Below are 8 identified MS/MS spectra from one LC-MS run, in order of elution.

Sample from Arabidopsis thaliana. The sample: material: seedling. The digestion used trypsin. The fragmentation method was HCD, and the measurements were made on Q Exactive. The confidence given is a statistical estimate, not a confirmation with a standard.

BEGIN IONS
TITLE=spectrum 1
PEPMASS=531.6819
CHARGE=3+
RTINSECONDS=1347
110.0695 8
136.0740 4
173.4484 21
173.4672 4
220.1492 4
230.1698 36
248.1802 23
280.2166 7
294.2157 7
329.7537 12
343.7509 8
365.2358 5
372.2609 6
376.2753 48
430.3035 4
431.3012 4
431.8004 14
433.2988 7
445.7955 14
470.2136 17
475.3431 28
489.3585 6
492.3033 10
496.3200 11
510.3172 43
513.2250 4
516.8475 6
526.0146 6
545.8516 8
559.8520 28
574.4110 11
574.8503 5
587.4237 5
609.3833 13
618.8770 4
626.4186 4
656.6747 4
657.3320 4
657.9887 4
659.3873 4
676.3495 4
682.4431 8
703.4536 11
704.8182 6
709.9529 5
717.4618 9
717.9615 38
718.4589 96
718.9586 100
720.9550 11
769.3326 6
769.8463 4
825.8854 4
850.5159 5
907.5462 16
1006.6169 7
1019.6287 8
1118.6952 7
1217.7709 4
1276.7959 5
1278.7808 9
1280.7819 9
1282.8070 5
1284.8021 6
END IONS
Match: [TMT6plex]-K[TMT6plex]VGFEVVK[TMT6plex], 99%
Molecular formula: C67[13C]12H132N13[15N]3O17
Organism: Arabidopsis thaliana
Stretches of unproven order: none
Ion assignments: 376.2753 -> y_1 | 475.3431 -> y_2 | 574.4110 -> y_3 | 703.4536 -> y_4 | 850.5159 -> y_5 | 907.5462 -> y_6 | 1006.6169 -> y_7 | 587.4237 -> b_1 | 294.2157 -> b_1²⁺ | 343.7509 -> b_2²⁺ | 372.2609 -> b_3²⁺ | 445.7955 -> b_4²⁺ | 1019.6287 -> b_5 | 510.3172 -> b_5²⁺ | 1118.6952 -> b_6 | 559.8520 -> b_6²⁺ | 1217.7709 -> b_7 | 609.3833 -> b_7²⁺ | 230.1698 -> cleaved tag

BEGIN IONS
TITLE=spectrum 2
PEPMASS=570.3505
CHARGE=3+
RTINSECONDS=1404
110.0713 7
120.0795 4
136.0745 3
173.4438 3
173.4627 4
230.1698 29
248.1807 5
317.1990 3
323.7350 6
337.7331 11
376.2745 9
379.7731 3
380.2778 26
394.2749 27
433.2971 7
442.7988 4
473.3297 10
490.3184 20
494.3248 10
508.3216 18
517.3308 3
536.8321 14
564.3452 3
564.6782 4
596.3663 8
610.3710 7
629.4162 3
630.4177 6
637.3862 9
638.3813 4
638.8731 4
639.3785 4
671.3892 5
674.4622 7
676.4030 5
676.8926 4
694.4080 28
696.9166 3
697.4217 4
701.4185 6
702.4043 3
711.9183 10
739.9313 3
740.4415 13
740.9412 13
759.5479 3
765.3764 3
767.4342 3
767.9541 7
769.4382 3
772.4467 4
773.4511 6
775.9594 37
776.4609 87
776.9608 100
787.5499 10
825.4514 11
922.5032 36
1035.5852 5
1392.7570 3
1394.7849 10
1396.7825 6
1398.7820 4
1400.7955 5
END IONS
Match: [TMT6plex]-SK[TMT6plex]LPMGFGGK[TMT6plex], 99%
Molecular formula: C70[13C]12H136N15[15N]3O18S
Stretches of unproven order: none
Ion assignments: 376.2745 -> y_1 | 433.2971 -> y_2 | 490.3184 -> y_3 | 637.3862 -> y_4 | 694.4080 -> y_5 | 825.4514 -> y_6 | 922.5032 -> y_7 | 1035.5852 -> y_8 | 696.9166 -> y_9²⁺ | 317.1990 -> b_1 | 674.4622 -> b_2 | 337.7331 -> b_2²⁺ | 787.5499 -> b_3 | 394.2749 -> b_3²⁺ | 442.7988 -> b_4²⁺ | 508.3216 -> b_5²⁺ | 536.8321 -> b_6²⁺ | 610.3710 -> b_7²⁺ | 638.8731 -> b_8²⁺ | 759.5479 -> a_3 | 564.3452 -> p-H2O³⁺ | 564.6782 -> p-NH3³⁺ | 120.0795 -> imm(F) | 230.1698 -> cleaved tag | 639.3785 -> b_8²⁺ isotope | 697.4217 -> y_9²⁺ isotope

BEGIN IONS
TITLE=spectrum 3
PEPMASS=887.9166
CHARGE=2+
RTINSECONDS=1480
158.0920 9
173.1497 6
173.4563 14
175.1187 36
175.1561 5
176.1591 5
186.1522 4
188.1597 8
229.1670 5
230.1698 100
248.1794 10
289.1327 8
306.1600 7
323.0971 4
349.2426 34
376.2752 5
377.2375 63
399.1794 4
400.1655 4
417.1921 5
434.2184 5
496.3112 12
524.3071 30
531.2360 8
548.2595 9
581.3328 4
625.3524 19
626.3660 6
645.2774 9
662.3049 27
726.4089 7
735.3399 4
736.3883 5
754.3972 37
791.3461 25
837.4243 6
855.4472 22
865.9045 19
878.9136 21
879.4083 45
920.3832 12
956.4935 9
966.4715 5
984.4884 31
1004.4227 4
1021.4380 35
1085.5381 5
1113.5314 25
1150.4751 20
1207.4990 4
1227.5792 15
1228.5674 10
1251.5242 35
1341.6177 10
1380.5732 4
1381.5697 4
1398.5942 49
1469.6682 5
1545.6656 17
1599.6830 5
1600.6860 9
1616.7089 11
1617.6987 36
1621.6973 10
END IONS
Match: [TMT6plex]-FFTETEENNQMR, 99%
Molecular formula: C73[13C]4H116N19[15N]O26S
Stretches of unproven order: none
Ion assignments: 175.1187 -> y_1 | 306.1600 -> y_2 | 434.2184 -> y_3 | 548.2595 -> y_4 | 662.3049 -> y_5 | 791.3461 -> y_6 | 920.3832 -> y_7 | 1021.4380 -> y_8 | 1150.4751 -> y_9 | 1251.5242 -> y_10 | 1398.5942 -> y_11 | 377.2375 -> b_1 | 524.3071 -> b_2 | 625.3524 -> b_3 | 754.3972 -> b_4 | 855.4472 -> b_5 | 984.4884 -> b_6 | 1113.5314 -> b_7 | 1227.5792 -> b_8 | 1341.6177 -> b_9 | 1469.6682 -> b_10 | 158.0920 -> y_1-NH3 | 289.1327 -> y_2-NH3 | 417.1921 -> y_3-NH3 | 531.2360 -> y_4-NH3 | 645.2774 -> y_5-NH3 | 1004.4227 -> y_8-NH3 | 1380.5732 -> y_11-H2O | 1381.5697 -> y_11-NH3 | 736.3883 -> b_4-H2O | 837.4243 -> b_5-H2O | 966.4715 -> b_6-H2O | 349.2426 -> a_1 | 496.3112 -> a_2 | 956.4935 -> a_6 | 1085.5381 -> a_7 | 878.9136 -> p-H2O²⁺ | 879.4083 -> p-NH3²⁺ | 230.1698 -> cleaved tag

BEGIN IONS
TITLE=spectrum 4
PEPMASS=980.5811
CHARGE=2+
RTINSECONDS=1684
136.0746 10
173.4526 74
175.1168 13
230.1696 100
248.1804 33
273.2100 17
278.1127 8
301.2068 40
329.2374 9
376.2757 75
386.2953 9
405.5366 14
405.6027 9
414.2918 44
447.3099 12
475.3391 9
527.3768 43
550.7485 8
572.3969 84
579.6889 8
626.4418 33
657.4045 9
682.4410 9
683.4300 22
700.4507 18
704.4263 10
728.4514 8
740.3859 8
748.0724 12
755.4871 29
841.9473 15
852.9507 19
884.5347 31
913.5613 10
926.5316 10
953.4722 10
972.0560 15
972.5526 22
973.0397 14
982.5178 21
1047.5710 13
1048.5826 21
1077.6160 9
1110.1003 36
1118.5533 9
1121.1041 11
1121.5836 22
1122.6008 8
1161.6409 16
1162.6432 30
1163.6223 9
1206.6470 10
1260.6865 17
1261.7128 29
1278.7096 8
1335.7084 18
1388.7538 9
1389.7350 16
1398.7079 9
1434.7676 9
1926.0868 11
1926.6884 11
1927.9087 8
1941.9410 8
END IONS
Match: [TMT6plex]-AILVEEYNVQPVK[TMT6plex], 99%
Molecular formula: C85[13C]8H152N18[15N]2O25
Stretches of unproven order: none
Ion assignments: 376.2757 -> y_1 | 475.3391 -> y_2 | 572.3969 -> y_3 | 700.4507 -> y_4 | 913.5613 -> y_6 | 301.2068 -> b_1 | 414.2918 -> b_2 | 527.3768 -> b_3 | 626.4418 -> b_4 | 755.4871 -> b_5 | 884.5347 -> b_6 | 1161.6409 -> b_8 | 1260.6865 -> b_9 | 1388.7538 -> b_10 | 682.4410 -> y_4-H2O | 683.4300 -> y_4-NH3 | 273.2100 -> a_1 | 386.2953 -> a_2 | 972.0560 -> p-NH3²⁺ | 278.1127 -> internal YN | 136.0746 -> imm(Y) | 230.1696 -> cleaved tag | 972.5526 -> p-NH3²⁺ isotope

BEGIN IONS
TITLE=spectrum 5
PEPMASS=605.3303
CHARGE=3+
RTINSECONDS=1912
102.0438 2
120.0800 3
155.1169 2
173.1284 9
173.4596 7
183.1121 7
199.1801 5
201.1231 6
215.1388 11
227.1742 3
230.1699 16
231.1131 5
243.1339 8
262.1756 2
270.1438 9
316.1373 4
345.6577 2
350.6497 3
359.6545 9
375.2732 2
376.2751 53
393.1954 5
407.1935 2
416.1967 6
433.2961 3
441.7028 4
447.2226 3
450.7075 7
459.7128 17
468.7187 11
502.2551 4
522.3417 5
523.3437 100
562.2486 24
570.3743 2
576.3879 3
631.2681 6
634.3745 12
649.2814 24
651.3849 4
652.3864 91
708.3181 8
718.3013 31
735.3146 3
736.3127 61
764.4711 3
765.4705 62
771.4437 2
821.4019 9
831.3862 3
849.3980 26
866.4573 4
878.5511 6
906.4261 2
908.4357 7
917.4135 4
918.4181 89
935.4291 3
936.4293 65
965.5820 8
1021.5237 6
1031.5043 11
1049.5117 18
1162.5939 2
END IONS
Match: [TMT6plex]-GC[Carbamidomethyl]DSSLSILEFK[TMT6plex], 99%
Molecular formula: C74[13C]8H134N16[15N]2O25S
Stretches of unproven order: G1-C2
Ion assignments: 376.2751 -> y_1 | 523.3437 -> y_2 | 262.1756 -> y_2²⁺ | 652.3864 -> y_3 | 765.4705 -> y_4 | 878.5511 -> y_5 | 965.5820 -> y_6 | 447.2226 -> b_2 | 562.2486 -> b_3 | 649.2814 -> b_4 | 736.3127 -> b_5 | 849.3980 -> b_6 | 936.4293 -> b_7 | 1049.5117 -> b_8 | 1162.5939 -> b_9 | 634.3745 -> y_3-H2O | 631.2681 -> b_4-H2O | 718.3013 -> b_5-H2O | 831.3862 -> b_6-H2O | 918.4181 -> b_7-H2O | 1031.5043 -> b_8-H2O | 708.3181 -> a_5 | 821.4019 -> a_6 | 908.4357 -> a_7 | 1021.5237 -> a_8 | 173.1284 -> internal SL-CO | 183.1121 -> internal SL-H2O | 199.1801 -> internal IL-CO | 201.1231 -> internal SL | 215.1388 -> internal LE-CO | 227.1742 -> internal IL | 243.1339 -> internal LE | 120.0800 -> imm(F) | 230.1699 -> cleaved tag

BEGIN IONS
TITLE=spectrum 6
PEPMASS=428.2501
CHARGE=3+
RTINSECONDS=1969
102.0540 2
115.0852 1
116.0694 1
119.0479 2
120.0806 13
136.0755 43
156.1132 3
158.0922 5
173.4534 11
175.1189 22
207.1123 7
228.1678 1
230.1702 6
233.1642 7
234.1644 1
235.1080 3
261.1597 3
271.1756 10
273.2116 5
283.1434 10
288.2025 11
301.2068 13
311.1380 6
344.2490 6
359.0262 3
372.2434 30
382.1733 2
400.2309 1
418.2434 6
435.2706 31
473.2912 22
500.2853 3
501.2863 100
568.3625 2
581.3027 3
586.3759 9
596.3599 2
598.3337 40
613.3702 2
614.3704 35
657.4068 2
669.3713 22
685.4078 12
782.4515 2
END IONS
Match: [TMT6plex]-AAELAYFLR, 99%
Molecular formula: C58[13C]4H96N13[15N]O15
Organism: Arabidopsis thaliana
Stretches of unproven order: none
Ion assignments: 175.1189 -> y_1 | 288.2025 -> y_2 | 435.2706 -> y_3 | 598.3337 -> y_4 | 669.3713 -> y_5 | 782.4515 -> y_6 | 301.2068 -> b_1 | 372.2434 -> b_2 | 501.2863 -> b_3 | 614.3704 -> b_4 | 685.4078 -> b_5 | 158.0922 -> y_1-NH3 | 271.1756 -> y_2-NH3 | 418.2434 -> y_3-NH3 | 581.3027 -> y_4-NH3 | 596.3599 -> b_4-H2O | 273.2116 -> a_1 | 344.2490 -> a_2 | 473.2912 -> a_3 | 586.3759 -> a_4 | 207.1123 -> internal AY-CO | 233.1642 -> internal FL-CO | 235.1080 -> internal AY | 261.1597 -> internal FL | 283.1434 -> internal YF-CO | 311.1380 -> internal YF | 382.1733 -> internal AYF | 102.0540 -> imm(E) | 120.0806 -> imm(F) | 136.0755 -> imm(Y) | 230.1702 -> cleaved tag

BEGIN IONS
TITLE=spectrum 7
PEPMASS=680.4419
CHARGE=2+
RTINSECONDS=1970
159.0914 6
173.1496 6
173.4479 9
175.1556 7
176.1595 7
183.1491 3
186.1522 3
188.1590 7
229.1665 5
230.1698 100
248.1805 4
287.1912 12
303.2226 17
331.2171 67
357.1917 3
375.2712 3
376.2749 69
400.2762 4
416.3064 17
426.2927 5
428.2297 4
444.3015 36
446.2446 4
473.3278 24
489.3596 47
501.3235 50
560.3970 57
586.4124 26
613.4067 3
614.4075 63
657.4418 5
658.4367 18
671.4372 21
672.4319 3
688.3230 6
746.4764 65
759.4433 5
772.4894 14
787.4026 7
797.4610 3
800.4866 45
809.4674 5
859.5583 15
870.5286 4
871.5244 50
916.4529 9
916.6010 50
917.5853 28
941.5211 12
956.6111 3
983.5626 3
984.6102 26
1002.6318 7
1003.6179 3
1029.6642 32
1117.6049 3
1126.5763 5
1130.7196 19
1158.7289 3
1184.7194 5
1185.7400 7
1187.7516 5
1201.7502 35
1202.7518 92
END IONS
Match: [TMT6plex]-TIGLWALK[TMT6plex], 99%
Molecular formula: C60[13C]8H112N12[15N]2O14
Stretches of unproven order: none
Ion assignments: 376.2749 -> y_1 | 489.3596 -> y_2 | 560.3970 -> y_3 | 746.4764 -> y_4 | 859.5583 -> y_5 | 1029.6642 -> y_7 | 331.2171 -> b_1 | 444.3015 -> b_2 | 501.3235 -> b_3 | 614.4075 -> b_4 | 800.4866 -> b_5 | 871.5244 -> b_6 | 984.6102 -> b_7 | 426.2927 -> b_2-H2O | 303.2226 -> a_1 | 416.3064 -> a_2 | 473.3278 -> a_3 | 586.4124 -> a_4 | 772.4894 -> a_5 | 956.6111 -> a_7 | 671.4372 -> p-H2O²⁺ | 357.1917 -> internal GLW | 428.2297 -> internal GLWA | 159.0914 -> imm(W) | 230.1698 -> cleaved tag

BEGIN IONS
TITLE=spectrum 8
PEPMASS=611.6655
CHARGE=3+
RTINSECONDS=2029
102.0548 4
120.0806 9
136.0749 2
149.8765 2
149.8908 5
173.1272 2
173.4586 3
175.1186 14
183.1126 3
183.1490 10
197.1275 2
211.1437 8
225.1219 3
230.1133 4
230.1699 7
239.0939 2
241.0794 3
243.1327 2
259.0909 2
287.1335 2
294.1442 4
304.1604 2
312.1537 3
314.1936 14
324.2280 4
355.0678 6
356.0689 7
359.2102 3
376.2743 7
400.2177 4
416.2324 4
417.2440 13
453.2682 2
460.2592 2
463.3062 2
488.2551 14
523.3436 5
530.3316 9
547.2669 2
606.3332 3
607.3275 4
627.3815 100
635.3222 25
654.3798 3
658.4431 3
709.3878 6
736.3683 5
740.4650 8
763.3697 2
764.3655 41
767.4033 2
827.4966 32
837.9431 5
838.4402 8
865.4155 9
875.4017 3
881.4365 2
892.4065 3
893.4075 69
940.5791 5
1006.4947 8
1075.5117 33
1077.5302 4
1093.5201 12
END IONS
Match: [TMT6plex]-EEFEEISIPILER, 99%
Molecular formula: C80[13C]4H134N17[15N]O27
Stretches of unproven order: none
Ion assignments: 175.1186 -> y_1 | 304.1604 -> y_2 | 417.2440 -> y_3 | 530.3316 -> y_4 | 627.3815 -> y_5 | 314.1936 -> y_5²⁺ | 740.4650 -> y_6 | 827.4966 -> y_7 | 940.5791 -> y_8 | 359.2102 -> b_1 | 488.2551 -> b_2 | 635.3222 -> b_3 | 764.3655 -> b_4 | 893.4075 -> b_5 | 1006.4947 -> b_6 | 1093.5201 -> b_7 | 287.1335 -> y_2-NH3 | 400.2177 -> y_3-NH3 | 875.4017 -> b_5-H2O | 1075.5117 -> b_7-H2O | 460.2592 -> a_2 | 607.3275 -> a_3 | 736.3683 -> a_4 | 865.4155 -> a_5 | 183.1490 -> internal IP-CO | 211.1437 -> internal IP | 225.1219 -> internal EI-H2O | 241.0794 -> internal EE-H2O | 243.1327 -> internal EI | 259.0909 -> internal EE | 324.2280 -> internal IPI | 453.2682 -> internal PILE | 102.0548 -> imm(E) | 120.0806 -> imm(F) | 230.1699 -> cleaved tag